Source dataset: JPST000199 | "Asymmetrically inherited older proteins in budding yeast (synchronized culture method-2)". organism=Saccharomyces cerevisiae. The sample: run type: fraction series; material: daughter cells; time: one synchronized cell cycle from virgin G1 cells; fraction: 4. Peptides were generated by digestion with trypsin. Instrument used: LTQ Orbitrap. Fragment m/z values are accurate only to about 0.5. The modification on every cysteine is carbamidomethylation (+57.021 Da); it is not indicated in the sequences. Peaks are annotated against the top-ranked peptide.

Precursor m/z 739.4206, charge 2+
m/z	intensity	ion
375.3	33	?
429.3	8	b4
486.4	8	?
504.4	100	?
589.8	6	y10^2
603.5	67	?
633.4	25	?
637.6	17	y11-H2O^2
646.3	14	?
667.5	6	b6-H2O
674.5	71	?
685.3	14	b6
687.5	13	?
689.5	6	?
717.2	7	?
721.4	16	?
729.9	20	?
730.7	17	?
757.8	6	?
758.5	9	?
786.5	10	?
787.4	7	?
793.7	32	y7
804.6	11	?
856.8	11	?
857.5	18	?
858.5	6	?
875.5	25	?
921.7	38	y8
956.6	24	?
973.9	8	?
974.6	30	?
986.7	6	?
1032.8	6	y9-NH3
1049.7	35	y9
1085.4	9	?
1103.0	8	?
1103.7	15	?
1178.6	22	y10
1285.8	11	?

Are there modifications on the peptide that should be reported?
Yes, the peptide bears a heavy SILAC label on R13.

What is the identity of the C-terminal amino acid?
Arginine [R].

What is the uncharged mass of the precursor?
1476.827 Da, from (m/z − 1.00728) × 2.

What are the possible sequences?
VSIEQQLAVESIR[+6.0201], 0.99